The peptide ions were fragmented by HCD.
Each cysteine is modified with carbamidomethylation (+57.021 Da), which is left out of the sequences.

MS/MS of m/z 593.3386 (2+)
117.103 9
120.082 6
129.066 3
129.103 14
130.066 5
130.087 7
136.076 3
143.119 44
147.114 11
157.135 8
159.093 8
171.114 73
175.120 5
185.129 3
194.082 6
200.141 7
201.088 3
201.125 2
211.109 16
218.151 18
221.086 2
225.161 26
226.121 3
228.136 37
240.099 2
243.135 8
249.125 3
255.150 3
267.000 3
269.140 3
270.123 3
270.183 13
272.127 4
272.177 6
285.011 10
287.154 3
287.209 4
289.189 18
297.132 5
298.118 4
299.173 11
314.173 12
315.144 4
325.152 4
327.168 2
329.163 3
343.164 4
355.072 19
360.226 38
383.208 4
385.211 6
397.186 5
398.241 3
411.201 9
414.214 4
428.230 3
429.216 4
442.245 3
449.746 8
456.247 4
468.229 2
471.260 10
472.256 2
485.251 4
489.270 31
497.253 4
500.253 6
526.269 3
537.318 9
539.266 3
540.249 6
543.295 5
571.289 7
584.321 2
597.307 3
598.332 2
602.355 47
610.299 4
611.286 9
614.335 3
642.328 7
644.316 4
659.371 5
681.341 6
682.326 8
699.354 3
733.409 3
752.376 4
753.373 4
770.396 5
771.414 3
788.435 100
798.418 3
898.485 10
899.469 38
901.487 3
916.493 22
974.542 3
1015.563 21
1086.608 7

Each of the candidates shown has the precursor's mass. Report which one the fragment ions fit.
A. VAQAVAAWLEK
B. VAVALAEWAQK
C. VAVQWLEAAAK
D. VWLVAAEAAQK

(C)
b and y ions matched to peaks: 5 for A, 6 for B, 14 for C and 2 for D.

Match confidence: 99%
Fragment annotation: y1 at 147.114 | y2 at 218.151 | y3 at 289.189 | y4 at 360.226 | y5 at 489.270 | y6 at 602.355 | y7 at 788.435 | y8 at 916.493 | y9 at 1015.563 | y10 at 1086.608 | b2 at 171.114 | b3 at 270.183 | b4 at 398.241 | b5 at 584.321 | y1-18 at 129.103 | y1-17 at 130.087 | y2-18 at 200.141 | y2-17 at 201.125 | y5-18 at 471.260 | y7-17 at 771.414 | y8-18 at 898.485 | y8-17 at 899.469 | y8-18(2+) at 449.746 | a2 at 143.119 | int(EA) at 201.088 | int(VQ) at 228.136 | int(LE) at 243.135 | int(EAA) at 272.127 | int(AVQ) at 299.173 | int(LEA) at 314.173 | int(EAAA) at 343.164 | int(LEAA) at 385.211 | int(VQW) at 414.214 | int(QWL) at 428.230 | int(WLE) at 429.216 | int(AVQW) at 485.251 | int(WLEA) at 500.253 | Imm-W at 159.093